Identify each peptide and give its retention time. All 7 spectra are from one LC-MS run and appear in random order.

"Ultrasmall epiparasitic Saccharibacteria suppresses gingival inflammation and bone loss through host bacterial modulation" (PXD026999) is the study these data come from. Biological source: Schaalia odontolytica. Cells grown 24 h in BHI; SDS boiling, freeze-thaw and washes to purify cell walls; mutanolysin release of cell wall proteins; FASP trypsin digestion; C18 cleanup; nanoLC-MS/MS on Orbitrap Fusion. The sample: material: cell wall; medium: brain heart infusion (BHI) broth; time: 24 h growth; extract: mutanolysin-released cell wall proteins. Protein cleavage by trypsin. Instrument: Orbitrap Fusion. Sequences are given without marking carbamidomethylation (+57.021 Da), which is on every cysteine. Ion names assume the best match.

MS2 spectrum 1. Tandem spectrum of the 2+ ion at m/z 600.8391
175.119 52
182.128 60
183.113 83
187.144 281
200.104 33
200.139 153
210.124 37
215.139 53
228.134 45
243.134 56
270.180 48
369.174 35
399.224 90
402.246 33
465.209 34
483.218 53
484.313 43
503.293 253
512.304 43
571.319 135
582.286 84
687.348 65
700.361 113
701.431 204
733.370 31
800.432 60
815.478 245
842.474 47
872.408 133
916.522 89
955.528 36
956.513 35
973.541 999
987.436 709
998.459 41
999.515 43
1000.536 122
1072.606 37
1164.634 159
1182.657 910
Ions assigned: 175.119 -> y1, 402.246 -> y3, 503.293 -> y4, 701.431 -> y6, 815.478 -> y7, 916.522 -> y8, 973.541 -> y9, 1072.606 -> y10, 228.134 -> b2, 955.528 -> y9-H2O, 956.513 -> y9-NH3, 210.124 -> b2-H2O, 369.174 -> b4-NH3, 483.218 -> b5-NH3, 582.286 -> b6-NH3, 200.139 -> a2
Candidate peptides:
1) QVGTNVVTQVR [high]
RT: 139.3 min

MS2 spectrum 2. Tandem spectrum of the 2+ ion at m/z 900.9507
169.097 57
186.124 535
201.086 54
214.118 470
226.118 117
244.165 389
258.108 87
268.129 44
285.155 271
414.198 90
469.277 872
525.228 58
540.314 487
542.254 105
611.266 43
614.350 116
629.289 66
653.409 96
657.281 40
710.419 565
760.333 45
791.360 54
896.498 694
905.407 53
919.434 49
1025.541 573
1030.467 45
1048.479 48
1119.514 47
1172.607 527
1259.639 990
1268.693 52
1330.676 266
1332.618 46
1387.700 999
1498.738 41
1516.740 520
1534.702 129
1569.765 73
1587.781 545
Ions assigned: 244.165 -> y2, 469.277 -> y4, 540.314 -> y5, 710.419 -> y7, 896.498 -> y8, 1025.541 -> y9, 1172.607 -> y10, 1259.639 -> y11, 1330.676 -> y12, 1387.700 -> y13, 1516.740 -> y14, 1587.781 -> y15, 214.118 -> b2, 285.155 -> b3, 414.198 -> b4, 542.254 -> b6, 629.289 -> b7, 905.407 -> b9, 1332.618 -> b13, 1498.738 -> y14-H2O, 1569.765 -> y15-H2O, 268.129 -> b3-NH3, 525.228 -> b6-NH3, 186.124 -> a2, 169.097 -> int(AP), 201.086 -> int(AE), 226.118 -> int(PQ), 258.108 -> int(AEG)
Candidate peptides:
1) NVAEGASFEWGLAPQPK [high]
RT: 156.9 min

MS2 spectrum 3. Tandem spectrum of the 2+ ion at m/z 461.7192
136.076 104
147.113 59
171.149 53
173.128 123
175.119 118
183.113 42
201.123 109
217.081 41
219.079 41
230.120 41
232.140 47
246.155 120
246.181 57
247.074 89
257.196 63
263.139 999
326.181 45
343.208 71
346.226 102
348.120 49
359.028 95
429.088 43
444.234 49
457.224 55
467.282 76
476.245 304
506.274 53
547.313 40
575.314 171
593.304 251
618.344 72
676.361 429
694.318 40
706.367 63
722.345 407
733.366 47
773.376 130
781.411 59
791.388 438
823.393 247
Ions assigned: 175.119 -> y1, 246.155 -> y2, 476.245 -> y4, 575.314 -> y5, 676.361 -> y6, 791.388 -> y7, 247.074 -> b2, 348.120 -> b3, 773.376 -> y7-H2O, 219.079 -> a2
Candidate peptides:
1) MDTVTEAR [high]
RT: 131.3 min

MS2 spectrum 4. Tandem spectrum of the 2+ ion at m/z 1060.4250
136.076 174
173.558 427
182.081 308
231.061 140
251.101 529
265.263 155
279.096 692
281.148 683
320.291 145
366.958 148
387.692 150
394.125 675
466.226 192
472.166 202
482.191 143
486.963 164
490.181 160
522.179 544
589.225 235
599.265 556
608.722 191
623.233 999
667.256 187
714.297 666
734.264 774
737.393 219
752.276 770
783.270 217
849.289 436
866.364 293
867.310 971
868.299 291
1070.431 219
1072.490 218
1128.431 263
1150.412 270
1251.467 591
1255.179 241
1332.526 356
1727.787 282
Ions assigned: 182.081 -> y1, 281.148 -> y2, 279.096 -> b2, 394.125 -> b3, 522.179 -> b4, 623.233 -> b5, 752.276 -> b6, 867.310 -> b7, 1150.412 -> b10, 1251.467 -> b11, 734.264 -> b6-H2O, 849.289 -> b7-H2O, 1332.526 -> b12-H2O, 251.101 -> a2, 231.061 -> int(DD), 599.265 -> int(PDATVD), 136.076 -> immonium Y
Candidate peptides:
1) DYDQTEDPDATVDDTSAVY [high]
RT: 94.0 min

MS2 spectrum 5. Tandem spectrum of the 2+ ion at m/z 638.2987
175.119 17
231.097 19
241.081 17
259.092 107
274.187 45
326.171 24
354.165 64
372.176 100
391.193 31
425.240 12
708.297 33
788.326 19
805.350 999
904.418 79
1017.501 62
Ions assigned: 175.119 -> y1, 391.193 -> y3, 708.297 -> y6, 805.350 -> y7, 904.418 -> y8, 1017.501 -> y9, 259.092 -> b2, 372.176 -> b3, 788.326 -> y7-NH3, 241.081 -> b2-H2O, 354.165 -> b3-H2O, 231.097 -> a2
Candidate peptides:
1) EELVPAMDSER [high]
RT: 148.9 min

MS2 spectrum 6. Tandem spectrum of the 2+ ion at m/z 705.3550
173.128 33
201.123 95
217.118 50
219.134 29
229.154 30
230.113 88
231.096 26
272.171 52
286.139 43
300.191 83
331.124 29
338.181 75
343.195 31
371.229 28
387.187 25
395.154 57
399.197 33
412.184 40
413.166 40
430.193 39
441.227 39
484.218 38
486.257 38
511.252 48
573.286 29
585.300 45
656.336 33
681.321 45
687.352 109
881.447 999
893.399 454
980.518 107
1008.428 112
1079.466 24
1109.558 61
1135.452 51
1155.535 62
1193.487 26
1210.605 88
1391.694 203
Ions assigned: 272.171 -> y2, 585.300 -> y5, 656.336 -> y6, 881.447 -> y8, 441.227 -> y8 2+, 980.518 -> y9, 1109.558 -> y10, 1210.605 -> y11, 430.193 -> b4, 412.184 -> b4-H2O, 413.166 -> b4-NH3, 511.252 -> b5-H2O, 231.096 -> int(TE)
Candidate peptides:
1) QATEVPQASPEPR [high]
RT: 118.9 min

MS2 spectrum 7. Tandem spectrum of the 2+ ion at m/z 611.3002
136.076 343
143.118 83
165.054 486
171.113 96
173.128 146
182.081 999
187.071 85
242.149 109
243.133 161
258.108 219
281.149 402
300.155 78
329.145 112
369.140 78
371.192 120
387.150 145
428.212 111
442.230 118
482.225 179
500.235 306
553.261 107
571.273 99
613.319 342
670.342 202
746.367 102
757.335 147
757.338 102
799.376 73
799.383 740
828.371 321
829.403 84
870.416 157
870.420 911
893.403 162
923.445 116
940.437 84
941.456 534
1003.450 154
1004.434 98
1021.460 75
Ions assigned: 182.081 -> y1, 281.149 -> y2, 243.133 -> b2, 500.235 -> b4, 613.319 -> b5, 670.342 -> b6, 799.383 -> b7, 870.420 -> b8, 941.456 -> b9, 482.225 -> b4-H2O, 923.445 -> b9-H2O, 143.118 -> int(LG-CO), 171.113 -> int(LG), 187.071 -> int(GE), 242.149 -> int(QL), 258.108 -> int(EQ), 300.155 -> int(LGE), 329.145 -> int(GEAA), 369.140 -> int(EEQ-H2O), 371.192 -> int(EQL), 387.150 -> int(EEQ), 428.212 -> int(EQLG), 136.076 -> immonium Y
Candidate peptides:
1) IEEQLGEAAVY [fairly high]
RT: 121.9 min